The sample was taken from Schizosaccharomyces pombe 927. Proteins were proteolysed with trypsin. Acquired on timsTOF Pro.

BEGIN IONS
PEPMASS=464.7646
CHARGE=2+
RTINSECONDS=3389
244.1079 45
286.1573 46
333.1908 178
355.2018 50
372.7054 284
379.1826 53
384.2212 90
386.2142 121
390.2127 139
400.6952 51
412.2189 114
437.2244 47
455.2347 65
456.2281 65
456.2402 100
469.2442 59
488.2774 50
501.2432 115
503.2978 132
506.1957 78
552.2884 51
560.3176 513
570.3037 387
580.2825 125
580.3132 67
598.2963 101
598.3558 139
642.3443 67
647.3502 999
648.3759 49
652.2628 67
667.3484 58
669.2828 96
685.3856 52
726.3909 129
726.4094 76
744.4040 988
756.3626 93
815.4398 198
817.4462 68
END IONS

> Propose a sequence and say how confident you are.
IAPSGLGWK [0.99]

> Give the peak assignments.
647.3502: y6 | 744.4040: y7 | 560.3176: y5 | 372.7054: y7^2+ | 815.4398: y8 | 333.1908: y2 | 390.2127: y3 | 503.2978: y4 | 726.3909: y7-H2O | 412.2189: PSGLG internal | 598.2963: PSGLGW internal | 244.1079: GW internal

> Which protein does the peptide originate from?
FACT complex subunit pob3 (pob3, O94529), residues 24 to 32.